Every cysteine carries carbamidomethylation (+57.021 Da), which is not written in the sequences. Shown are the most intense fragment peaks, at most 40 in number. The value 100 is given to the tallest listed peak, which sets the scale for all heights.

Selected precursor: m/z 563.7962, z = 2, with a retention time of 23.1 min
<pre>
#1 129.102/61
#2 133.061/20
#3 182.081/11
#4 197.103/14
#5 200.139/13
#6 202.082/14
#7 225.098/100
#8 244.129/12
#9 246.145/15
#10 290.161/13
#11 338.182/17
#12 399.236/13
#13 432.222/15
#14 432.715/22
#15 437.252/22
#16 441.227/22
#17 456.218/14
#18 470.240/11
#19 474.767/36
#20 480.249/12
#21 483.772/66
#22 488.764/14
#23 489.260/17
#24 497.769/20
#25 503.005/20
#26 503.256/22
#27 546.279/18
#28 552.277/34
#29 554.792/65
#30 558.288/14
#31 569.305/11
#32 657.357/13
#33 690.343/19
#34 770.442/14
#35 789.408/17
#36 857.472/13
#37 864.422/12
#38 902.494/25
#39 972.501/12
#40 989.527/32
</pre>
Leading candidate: HSLVDKSNIN, probability 99%
Theoretical neutral mass: 1125.5778 Da | Precursor mass error: +0.0 ppm | Share of listed intensity explained: 61% | Cleavages seen: 7 of 9 | Order not shown by the fragments: K6-N8
Marked peaks:
  133.061 y1
  246.145 y2
  690.343 y6
  789.408 y7
  902.494 y8
  989.527 y9
  225.098 b2
  338.182 b3
  437.252 b4
  552.277 b5
  441.227 b8^2+
  497.769 b9^2+
  558.288 y5-NH3
  972.501 y9-NH3
  864.422 b8-NH3
  432.222 b8-H2O^2+
  432.715 b8-NH3^2+
  488.764 b9-H2O^2+
  489.260 b9-NH3^2+
  197.103 a2
  554.792 precursor-H2O^2+
  202.082 int. SN
  244.129 int. DK

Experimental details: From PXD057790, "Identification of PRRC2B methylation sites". Sample: Homo sapiens. Sample details: strain: HEK 293T; extract: chymotrypsin digest. Digested with chymotrypsin. How were the spectra acquired? On Q Exactive, using HCD.